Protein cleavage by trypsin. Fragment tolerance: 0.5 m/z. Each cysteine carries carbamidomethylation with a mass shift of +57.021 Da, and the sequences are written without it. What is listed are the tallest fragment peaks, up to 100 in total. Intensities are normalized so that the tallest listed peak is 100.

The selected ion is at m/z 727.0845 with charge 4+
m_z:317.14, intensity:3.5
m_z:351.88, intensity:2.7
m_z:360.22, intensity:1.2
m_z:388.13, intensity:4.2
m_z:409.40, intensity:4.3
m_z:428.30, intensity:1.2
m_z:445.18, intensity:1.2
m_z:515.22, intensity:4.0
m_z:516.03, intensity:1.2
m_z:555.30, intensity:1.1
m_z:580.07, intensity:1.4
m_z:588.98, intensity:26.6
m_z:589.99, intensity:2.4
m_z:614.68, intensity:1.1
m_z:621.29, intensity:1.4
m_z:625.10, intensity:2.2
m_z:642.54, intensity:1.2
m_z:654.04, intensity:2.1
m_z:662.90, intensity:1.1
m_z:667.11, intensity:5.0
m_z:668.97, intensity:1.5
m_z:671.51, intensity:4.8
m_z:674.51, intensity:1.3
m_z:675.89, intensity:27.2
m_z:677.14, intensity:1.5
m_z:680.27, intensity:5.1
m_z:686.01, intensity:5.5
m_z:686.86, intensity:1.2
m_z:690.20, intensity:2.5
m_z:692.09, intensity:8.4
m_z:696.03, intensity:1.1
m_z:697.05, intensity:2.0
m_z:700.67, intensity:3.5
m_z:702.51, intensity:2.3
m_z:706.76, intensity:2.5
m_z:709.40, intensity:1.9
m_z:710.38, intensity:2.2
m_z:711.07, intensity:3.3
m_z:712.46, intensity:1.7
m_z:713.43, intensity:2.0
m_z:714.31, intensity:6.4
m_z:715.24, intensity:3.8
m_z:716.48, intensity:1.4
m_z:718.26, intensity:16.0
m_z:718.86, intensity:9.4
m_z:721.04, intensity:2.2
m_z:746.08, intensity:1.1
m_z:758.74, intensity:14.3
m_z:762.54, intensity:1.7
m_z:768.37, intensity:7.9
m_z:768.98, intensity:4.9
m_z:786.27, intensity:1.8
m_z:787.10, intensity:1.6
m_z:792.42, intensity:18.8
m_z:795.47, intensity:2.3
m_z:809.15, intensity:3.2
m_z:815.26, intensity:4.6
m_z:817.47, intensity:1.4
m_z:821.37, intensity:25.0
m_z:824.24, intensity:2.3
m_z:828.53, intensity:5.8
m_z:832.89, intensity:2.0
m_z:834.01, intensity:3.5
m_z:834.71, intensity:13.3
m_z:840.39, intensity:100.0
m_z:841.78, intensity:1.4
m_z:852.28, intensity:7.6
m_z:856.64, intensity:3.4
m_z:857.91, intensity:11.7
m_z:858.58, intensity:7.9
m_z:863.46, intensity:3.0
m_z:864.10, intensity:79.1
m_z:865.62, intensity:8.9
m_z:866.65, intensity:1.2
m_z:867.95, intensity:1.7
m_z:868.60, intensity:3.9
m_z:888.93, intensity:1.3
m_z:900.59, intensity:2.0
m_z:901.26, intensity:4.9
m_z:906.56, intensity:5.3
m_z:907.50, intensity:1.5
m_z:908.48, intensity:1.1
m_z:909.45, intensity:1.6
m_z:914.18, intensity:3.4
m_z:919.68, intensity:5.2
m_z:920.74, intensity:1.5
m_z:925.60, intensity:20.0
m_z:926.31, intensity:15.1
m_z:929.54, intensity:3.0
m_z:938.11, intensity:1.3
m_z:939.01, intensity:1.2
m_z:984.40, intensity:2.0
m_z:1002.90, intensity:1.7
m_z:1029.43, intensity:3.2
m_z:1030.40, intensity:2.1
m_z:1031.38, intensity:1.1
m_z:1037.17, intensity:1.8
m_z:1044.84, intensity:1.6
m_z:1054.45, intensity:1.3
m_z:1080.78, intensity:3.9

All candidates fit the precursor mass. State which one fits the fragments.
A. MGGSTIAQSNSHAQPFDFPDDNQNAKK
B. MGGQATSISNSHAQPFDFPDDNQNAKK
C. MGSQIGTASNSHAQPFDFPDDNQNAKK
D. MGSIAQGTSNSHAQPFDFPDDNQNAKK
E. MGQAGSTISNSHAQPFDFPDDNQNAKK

The peptide is MGQAGSTISNSHAQPFDFPDDNQNAKK (E). How many b and y ions match? 29 for A, 30 for B, 27 for C, 26 for D and 34 for E.

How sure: confident
Fragment annotation: 840.39 = y_23+++, 864.10 = y_24+++, 588.98 = y_10++, 821.37 = y_22+++, 925.60 = y_26+++, 792.42 = y_21+++, 718.26 = a_8, 758.74 = y_20+++, 857.91 = y_24-H2O+++, 865.62 = b_17++, 692.09 = y_18+++, 768.37 = y_13++, 388.13 = b_4, 317.14 = b_3, 1029.43 = y_9, 702.51 = y_6, 1030.40 = y_9 M+1